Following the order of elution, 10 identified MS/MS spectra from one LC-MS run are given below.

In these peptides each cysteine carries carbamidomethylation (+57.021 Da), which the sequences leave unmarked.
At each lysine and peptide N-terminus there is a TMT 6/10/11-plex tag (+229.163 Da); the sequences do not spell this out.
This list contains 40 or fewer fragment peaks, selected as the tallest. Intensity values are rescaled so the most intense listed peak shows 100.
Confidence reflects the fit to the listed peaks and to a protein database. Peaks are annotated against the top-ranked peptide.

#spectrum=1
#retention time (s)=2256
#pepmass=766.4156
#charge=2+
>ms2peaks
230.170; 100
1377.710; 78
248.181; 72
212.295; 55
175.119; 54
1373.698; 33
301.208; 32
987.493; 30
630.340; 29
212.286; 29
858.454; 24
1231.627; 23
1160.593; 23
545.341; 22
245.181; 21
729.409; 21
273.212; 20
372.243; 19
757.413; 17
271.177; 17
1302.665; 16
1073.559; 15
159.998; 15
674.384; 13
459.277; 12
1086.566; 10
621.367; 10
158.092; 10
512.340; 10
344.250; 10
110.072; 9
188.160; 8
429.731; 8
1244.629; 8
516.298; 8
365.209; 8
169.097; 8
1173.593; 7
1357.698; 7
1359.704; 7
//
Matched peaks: 158.092: y1-NH3, 175.119: y1, 230.170: intact tag, 271.177: y2-NH3, 273.212: a1, 301.208: b1, 344.250: a2, 372.243: b2, 459.277: b3, 516.298: b4, 545.341: y5, 630.340: b5, 674.384: y6, 729.409: b6, 757.413: parent-H2O++, 858.454: b7, 987.493: b8, 1073.559: y10, 1086.566: b9, 1160.593: y11, 1173.593: b10, 1231.627: y12, 1244.629: b11
Shortlist:
  AASGNVEEVSALR [99%]

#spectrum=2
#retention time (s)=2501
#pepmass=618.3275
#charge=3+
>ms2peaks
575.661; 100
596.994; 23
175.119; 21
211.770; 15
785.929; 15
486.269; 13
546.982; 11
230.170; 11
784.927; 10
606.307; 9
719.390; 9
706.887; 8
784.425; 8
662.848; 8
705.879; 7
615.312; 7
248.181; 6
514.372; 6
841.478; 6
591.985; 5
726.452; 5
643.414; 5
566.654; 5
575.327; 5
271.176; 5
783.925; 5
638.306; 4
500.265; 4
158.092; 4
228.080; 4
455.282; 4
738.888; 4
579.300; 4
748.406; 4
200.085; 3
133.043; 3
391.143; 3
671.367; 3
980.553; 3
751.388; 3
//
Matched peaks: 133.043: imm(C(cam)), 158.092: y1-NH3, 175.119: y1, 230.170: intact tag, 271.176: y2-NH3, 455.282: b3-CH4SO, 514.372: y4, 596.994: parent-CH4SO+++, 615.312: b4-CH4SO, 643.414: y5, 706.887: y12-CH4SO++, 726.452: y6-CH4SO, 738.888: y12++, 841.478: y7-CH4SO
Shortlist:
  M(ox)AACLRDM(ox)EIILR [90%]

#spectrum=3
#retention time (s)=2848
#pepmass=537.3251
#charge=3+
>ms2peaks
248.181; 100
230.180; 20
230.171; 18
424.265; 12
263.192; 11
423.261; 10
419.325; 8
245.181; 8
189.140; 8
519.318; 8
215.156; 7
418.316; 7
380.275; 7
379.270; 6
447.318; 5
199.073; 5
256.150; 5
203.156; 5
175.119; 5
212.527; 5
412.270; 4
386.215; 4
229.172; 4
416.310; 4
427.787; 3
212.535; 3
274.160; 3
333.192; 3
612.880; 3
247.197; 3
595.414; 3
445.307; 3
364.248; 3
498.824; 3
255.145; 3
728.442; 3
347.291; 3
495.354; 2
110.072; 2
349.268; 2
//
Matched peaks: 175.119: y1, 230.171: intact tag, 255.145: y2-NH3, 386.215: y3, 427.787: b5++, 498.824: b7++, 595.414: b3-NH3, 612.880: b9++
Shortlist:
  RLIIEAAIDNPR [90%]

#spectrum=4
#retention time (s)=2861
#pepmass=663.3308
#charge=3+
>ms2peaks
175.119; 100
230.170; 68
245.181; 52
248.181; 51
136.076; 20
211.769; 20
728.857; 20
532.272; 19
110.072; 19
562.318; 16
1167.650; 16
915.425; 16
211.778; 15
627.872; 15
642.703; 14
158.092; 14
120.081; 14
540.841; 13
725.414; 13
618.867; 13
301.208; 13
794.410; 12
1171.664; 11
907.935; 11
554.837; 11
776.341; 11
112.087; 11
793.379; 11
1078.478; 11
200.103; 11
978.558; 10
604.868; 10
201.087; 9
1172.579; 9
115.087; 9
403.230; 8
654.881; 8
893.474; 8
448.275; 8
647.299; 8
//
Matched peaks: 112.087: imm(R-NH3), 120.081: imm(F), 136.076: imm(Y), 158.092: y1-NH3, 175.119: y1, 230.170: intact tag, 301.208: b1, 403.230: y3, 448.275: b2, 532.272: y4, 562.318: b3, 647.299: y5, 728.857: b10++, 776.341: y6, 793.379: b11++, 794.410: b5, 893.474: b6, 915.425: y7-NH3, 1078.478: y8-NH3
Shortlist:
  AFNTMVYREDEIDR [99%]

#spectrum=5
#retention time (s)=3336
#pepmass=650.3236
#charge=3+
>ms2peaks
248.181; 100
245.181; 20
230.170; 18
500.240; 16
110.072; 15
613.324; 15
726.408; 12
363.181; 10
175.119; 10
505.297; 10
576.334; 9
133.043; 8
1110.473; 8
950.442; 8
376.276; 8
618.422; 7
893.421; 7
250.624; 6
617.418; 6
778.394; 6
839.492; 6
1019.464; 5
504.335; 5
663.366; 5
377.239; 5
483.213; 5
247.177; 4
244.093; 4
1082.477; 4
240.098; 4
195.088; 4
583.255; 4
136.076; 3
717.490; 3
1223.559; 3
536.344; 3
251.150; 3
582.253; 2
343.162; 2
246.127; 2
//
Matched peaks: 110.072: imm(H), 133.043: imm(C(cam)), 175.119: y1, 195.088: int HG, 230.170: intact tag, 250.624: y4++, 251.150: int IH, 363.181: y3, 377.239: b1, 483.213: y4-NH3, 500.240: y4, 505.297: b2, 576.334: b3, 613.324: y5, 663.366: b4, 726.408: y6, 778.394: b5, 839.492: y7, 893.421: b6, 950.442: b7, 1082.477: a8, 1110.473: b8, 1223.559: b9
Shortlist:
  FQASDDGCLLIHGMR [99%]

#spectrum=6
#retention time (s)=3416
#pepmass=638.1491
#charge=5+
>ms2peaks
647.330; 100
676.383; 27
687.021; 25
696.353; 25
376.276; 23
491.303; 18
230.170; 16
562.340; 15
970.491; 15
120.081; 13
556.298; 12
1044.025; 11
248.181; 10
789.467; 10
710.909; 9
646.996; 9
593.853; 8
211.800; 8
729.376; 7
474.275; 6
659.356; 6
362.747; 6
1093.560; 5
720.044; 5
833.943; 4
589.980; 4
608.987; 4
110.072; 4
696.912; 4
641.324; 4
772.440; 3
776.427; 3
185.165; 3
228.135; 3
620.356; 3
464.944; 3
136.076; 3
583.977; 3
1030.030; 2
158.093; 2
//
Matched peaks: 110.072: imm(H), 120.081: imm(F), 136.076: imm(Y), 228.135: int IN, 230.170: intact tag, 362.747: b2++, 376.276: y1, 474.275: b8+++, 491.303: y2, 556.298: b10+++, 562.340: y3, 589.980: b11+++, 593.853: b6++, 608.987: b12+++, 647.330: b13+++, 659.356: y4-NH3, 676.383: y4, 696.353: b14+++, 710.909: b8++, 729.376: b15+++, 772.440: y5-NH3, 776.427: b9++, 789.467: y5, 833.943: b10++, 970.491: b13++, 1044.025: b14++, 1093.560: b15++
Shortlist:
  HKPTYTPHMDTGDFVIVINADK [99%]

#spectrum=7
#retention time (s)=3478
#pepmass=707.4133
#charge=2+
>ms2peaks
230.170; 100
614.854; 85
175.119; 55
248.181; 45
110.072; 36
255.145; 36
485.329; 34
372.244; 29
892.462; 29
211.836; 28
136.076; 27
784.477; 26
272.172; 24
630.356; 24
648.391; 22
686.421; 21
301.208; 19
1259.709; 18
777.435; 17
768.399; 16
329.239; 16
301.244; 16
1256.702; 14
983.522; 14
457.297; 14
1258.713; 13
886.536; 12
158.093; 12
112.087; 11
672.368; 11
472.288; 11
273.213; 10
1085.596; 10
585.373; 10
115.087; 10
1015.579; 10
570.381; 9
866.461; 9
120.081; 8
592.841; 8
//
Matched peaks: 112.087: imm(R-NH3), 158.093: y1-NH3, 175.119: y1, 230.170: intact tag, 301.244: a1, 329.239: b1, 457.297: b2, 570.381: b3, 630.356: y5, 784.477: b5, 1085.596: y9
Shortlist:
  VQIVDINVER [99%]

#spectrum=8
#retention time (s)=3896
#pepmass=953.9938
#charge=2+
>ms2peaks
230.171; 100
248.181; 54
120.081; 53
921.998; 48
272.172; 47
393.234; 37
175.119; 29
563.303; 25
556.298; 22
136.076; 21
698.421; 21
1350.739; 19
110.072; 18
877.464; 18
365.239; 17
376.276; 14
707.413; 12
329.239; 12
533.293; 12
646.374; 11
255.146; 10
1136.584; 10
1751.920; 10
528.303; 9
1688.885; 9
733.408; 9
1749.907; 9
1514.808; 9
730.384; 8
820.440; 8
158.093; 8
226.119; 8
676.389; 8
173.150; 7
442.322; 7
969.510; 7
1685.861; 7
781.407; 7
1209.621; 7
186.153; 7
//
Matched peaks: 120.081: imm(F), 136.076: imm(Y), 230.171: intact tag, 376.276: y1, 533.293: b3-CH4SO, 646.374: b4-CH4SO, 707.413: y4, 921.998: parent-CH4SO++, 969.510: y6, 1136.584: b8-CH4SO
Shortlist:
  M(ox)GYLVEFDTTEK [90%]

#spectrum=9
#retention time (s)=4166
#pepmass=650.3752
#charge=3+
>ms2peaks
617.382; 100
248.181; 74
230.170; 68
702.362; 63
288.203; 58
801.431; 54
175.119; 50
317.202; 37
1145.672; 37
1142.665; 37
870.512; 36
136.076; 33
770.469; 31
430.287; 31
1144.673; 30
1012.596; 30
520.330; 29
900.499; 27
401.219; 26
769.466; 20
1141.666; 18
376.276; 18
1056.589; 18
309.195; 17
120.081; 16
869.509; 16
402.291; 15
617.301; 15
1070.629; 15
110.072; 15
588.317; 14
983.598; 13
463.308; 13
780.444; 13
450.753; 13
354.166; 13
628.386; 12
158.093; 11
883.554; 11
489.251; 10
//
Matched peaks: 136.076: imm(Y), 230.170: intact tag, 309.195: y4++, 317.202: a1, 376.276: y1, 463.308: y2, 489.251: b3, 520.330: y3, 588.317: b4, 617.382: y4, 702.362: b5, 780.444: y5, 801.431: b6, 900.499: b7, 1056.589: b9
Shortlist:
  DSGVNVVVGLYPGSK [99%]

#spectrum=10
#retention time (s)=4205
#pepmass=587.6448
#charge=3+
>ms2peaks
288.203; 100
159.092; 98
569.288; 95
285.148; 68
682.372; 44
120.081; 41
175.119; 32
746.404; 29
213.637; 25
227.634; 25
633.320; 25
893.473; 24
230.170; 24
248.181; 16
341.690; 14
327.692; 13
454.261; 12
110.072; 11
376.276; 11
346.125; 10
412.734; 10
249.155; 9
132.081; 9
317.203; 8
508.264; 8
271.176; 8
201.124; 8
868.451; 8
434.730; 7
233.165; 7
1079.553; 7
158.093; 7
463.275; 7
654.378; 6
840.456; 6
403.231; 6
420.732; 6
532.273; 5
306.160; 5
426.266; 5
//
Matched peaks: 110.072: imm(H), 120.081: imm(F), 158.093: y1-NH3, 159.092: imm(W), 175.119: y1, 227.634: b2++, 230.170: intact tag, 271.176: y2-NH3, 285.148: b3++, 288.203: y2, 317.203: b1, 341.690: b4++, 346.125: int TED, 403.231: y3, 426.266: a2, 434.730: b5++, 454.261: b2, 508.264: b6++, 532.273: y4, 569.288: b3, 633.320: y5, 654.378: a4, 682.372: b4, 746.404: y6, 840.456: a5, 868.451: b5, 893.473: y7, 1079.553: y8
Shortlist:
  SHDLWFLTEDIR [99%]

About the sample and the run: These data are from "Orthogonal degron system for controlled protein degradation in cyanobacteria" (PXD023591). Sample species: Synechococcus elongatus PCC 7942 = FACHB-805. The sample: strain: PCC 7942; method: TMT labelling, nanoLC-MS/MS Q Exactive HF-X, HCD DDA; mixed conditions: uninduced, 2 h induced, 4 h induced degron system (3 replicates each). Proteolytic enzyme: trypsin.